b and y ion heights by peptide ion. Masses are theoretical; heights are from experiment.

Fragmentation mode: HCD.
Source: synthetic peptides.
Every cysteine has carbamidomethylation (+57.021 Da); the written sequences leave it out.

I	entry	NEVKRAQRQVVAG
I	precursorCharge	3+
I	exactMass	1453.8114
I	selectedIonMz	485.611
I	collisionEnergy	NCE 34
[147.076, 25.0] = y2;
[244.093, 18.0] = b2;
[246.145, 3.0] = y3;
[491.781, 5.0] = b8²⁺;
[492.789, 10.0] = y9²⁺;
[555.810, 10.0] = b9²⁺;
[556.836, 39.0] = y10²⁺;
[605.344, 22.0] = b10²⁺;
[606.370, 100.0] = y11²⁺;
[654.878, 22.0] = b11²⁺;
[670.891, 41.0] = y12²⁺;
[690.397, 7.0] = b12²⁺
//

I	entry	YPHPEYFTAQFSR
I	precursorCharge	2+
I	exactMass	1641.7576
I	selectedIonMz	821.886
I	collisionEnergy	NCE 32
[175.119, 4.0] = y1;
[261.123, 3.0] = b2;
[398.182, 27.0] = b3;
[608.315, 4.0] = y5;
[623.299, 13.0] = y10²⁺;
[691.828, 34.0] = y11²⁺;
[709.363, 7.0] = y6;
[740.354, 5.0] = y12²⁺;
[856.431, 9.0] = y7;
[1019.495, 22.0] = y8;
[1148.537, 21.0] = y9;
[1245.590, 100.0] = y10;
[1382.649, 13.0] = y11
//

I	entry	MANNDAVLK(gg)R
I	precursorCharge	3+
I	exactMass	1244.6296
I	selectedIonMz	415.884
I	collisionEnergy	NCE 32
[175.119, 23.0] = y1;
[203.085, 7.0] = b2;
[265.674, 3.0] = y3²⁺;
[315.208, 2.0] = y4²⁺;
[317.128, 6.0] = b3;
[417.257, 31.0] = y2;
[431.171, 10.0] = b4;
[465.262, 2.0] = y7²⁺;
[530.341, 100.0] = y3;
[546.198, 22.0] = b5;
[617.235, 4.0] = b6;
[629.409, 48.0] = y4;
[700.446, 22.0] = y5;
[815.473, 9.0] = y6;
[929.516, 6.0] = y7
//

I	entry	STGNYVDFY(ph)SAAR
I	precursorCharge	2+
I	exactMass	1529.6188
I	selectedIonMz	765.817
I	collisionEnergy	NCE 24
[175.119, 4.0] = y1;
[189.087, 5.0] = b2;
[246.156, 3.0] = y2;
[317.193, 2.0] = y3;
[360.151, 10.0] = b4;
[404.225, 8.0] = y4;
[523.215, 19.0] = b5;
[622.283, 13.0] = b6;
[643.266, 4.0] = y10²⁺;
[647.255, 17.0] = y5;
[671.777, 7.0] = y11²⁺;
[722.301, 4.0] = y12²⁺;
[737.310, 6.0] = b7;
[794.323, 23.0] = y6;
[884.378, 2.0] = b8;
[909.350, 100.0] = y7;
[1008.419, 62.0] = y8;
[1171.482, 20.0] = y9;
[1285.525, 3.0] = y10;
[1342.546, 7.0] = y11
//

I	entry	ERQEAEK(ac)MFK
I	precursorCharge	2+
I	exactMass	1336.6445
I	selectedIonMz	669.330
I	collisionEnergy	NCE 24
[147.113, 35.0] = y1;
[286.151, 5.0] = b2;
[294.181, 59.0] = y2;
[425.222, 22.0] = y3;
[457.222, 40.0] = b7²⁺;
[522.743, 16.0] = b8²⁺;
[543.252, 16.0] = b4;
[595.327, 23.0] = y4;
[604.808, 100.0] = y9²⁺;
[614.289, 5.0] = b5;
[743.332, 26.0] = b6;
[795.407, 23.0] = y6;
[913.437, 37.0] = b7;
[1044.478, 80.0] = b8;
[1052.508, 6.0] = y8;
[1191.546, 53.0] = b9
//

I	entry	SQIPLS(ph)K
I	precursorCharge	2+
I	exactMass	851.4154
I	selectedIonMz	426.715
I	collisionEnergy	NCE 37
[147.113, 11.0] = y1;
[216.098, 100.0] = b2;
[314.111, 2.0] = y2;
[524.248, 5.0] = y4;
[637.332, 2.0] = y5
//

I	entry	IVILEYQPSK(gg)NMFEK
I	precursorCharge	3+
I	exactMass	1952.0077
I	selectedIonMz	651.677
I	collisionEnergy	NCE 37
[147.113, 11.0] = y1;
[213.160, 72.0] = b2;
[276.155, 9.0] = y2;
[326.244, 14.0] = b3;
[423.224, 15.0] = y3;
[439.328, 2.0] = b4;
[547.769, 21.0] = y8²⁺;
[554.264, 10.0] = y4;
[568.370, 3.0] = b5;
[668.307, 20.0] = y5;
[910.445, 11.0] = y6;
[997.477, 15.0] = y7;
[1094.530, 100.0] = y8;
[1222.589, 2.0] = y9;
[1385.652, 6.0] = y10;
[1514.694, 4.0] = y11
//

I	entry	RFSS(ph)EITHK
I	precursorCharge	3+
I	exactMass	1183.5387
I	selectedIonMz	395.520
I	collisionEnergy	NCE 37
[147.113, 10.0] = y1;
[193.113, 3.0] = y3²⁺;
[249.655, 2.0] = y4²⁺;
[284.172, 33.0] = y2;
[304.177, 100.0] = b2;
[385.219, 39.0] = y3;
[391.209, 3.0] = b3;
[498.303, 14.0] = y4;
[627.346, 2.0] = y5;
[687.250, 1.0] = b5
//

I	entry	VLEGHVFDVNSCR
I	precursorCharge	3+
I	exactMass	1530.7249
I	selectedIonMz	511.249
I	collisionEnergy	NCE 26
[175.119, 2.0] = y1;
[213.160, 21.0] = b2;
[268.616, 2.0] = y4²⁺;
[318.150, 1.0] = y5²⁺;
[335.150, 3.0] = y2;
[422.182, 13.0] = y3;
[449.227, 5.0] = b8²⁺;
[536.225, 32.0] = y4;
[536.283, 7.0] = b5;
[567.261, 12.0] = y9²⁺;
[595.772, 15.0] = y10²⁺;
[635.293, 10.0] = y5;
[635.351, 4.0] = b6;
[660.294, 100.0] = y11²⁺;
[716.836, 72.0] = y12²⁺;
[750.320, 13.0] = y6;
[782.420, 1.0] = b7;
[897.388, 20.0] = y7;
[897.446, 7.0] = b8;
[996.457, 9.0] = y8
//

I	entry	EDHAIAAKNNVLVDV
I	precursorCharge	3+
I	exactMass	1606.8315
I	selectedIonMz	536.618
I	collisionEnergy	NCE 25
[118.086, 33.0] = y1;
[233.113, 100.0] = y2;
[332.182, 10.0] = y3;
[382.136, 6.0] = b3;
[445.266, 2.0] = y4;
[453.173, 12.0] = b4;
[532.760, 16.0] = b10²⁺;
[566.257, 19.0] = b5;
[582.294, 54.0] = b11²⁺;
[637.294, 13.0] = b6;
[638.836, 65.0] = b12²⁺;
[688.370, 46.0] = b13²⁺;
[708.331, 18.0] = b7;
[745.884, 54.0] = b14²⁺;
[836.426, 1.0] = b8;
[950.469, 1.0] = b9;
[1163.580, 2.0] = b11;
[1276.664, 1.0] = b12
//

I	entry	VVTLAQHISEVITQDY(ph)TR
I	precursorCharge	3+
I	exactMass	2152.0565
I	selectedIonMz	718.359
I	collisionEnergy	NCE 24
[175.119, 5.0] = y1;
[199.144, 25.0] = b2;
[276.167, 3.0] = y2;
[300.192, 4.0] = b3;
[381.645, 4.0] = y5²⁺;
[432.168, 31.0] = y6²⁺;
[488.710, 15.0] = y7²⁺;
[519.196, 10.0] = y3;
[539.798, 21.0] = b10²⁺;
[589.332, 32.0] = b11²⁺;
[634.223, 33.0] = y4;
[645.874, 4.0] = b12²⁺;
[696.398, 12.0] = b13²⁺;
[762.282, 26.0] = y5;
[771.353, 3.0] = y12²⁺;
[863.329, 100.0] = y6;
[870.901, 9.0] = y14²⁺;
[927.443, 13.0] = y15²⁺;
[976.414, 25.0] = y7;
[977.967, 88.0] = y16²⁺;
[1027.501, 5.0] = y17²⁺;
[1078.589, 34.0] = b10;
[1177.658, 50.0] = b11;
[1290.742, 16.0] = b12
//

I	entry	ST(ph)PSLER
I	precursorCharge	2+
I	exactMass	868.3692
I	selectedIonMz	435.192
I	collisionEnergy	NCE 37
[175.119, 43.0] = y1;
[269.053, 5.0] = b2;
[301.169, 23.0] = y5²⁺;
[304.162, 14.0] = y2;
[417.246, 21.0] = y3;
[504.278, 100.0] = y4;
[601.330, 75.0] = y5
//

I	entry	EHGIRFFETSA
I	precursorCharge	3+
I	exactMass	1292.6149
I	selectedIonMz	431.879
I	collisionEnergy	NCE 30
[177.087, 83.0] = y2;
[267.109, 100.0] = b2;
[278.135, 3.0] = y3;
[297.161, 3.0] = b5²⁺;
[324.130, 13.0] = b3;
[370.696, 10.0] = b6²⁺;
[437.214, 3.0] = b4;
[444.230, 74.0] = b7²⁺;
[485.753, 43.0] = y8²⁺;
[508.751, 68.0] = b8²⁺;
[559.275, 26.0] = b9²⁺;
[740.384, 9.0] = b6;
[887.452, 12.0] = b7;
[970.499, 4.0] = y8;
[1016.495, 29.0] = b8;
[1117.542, 7.0] = b9
//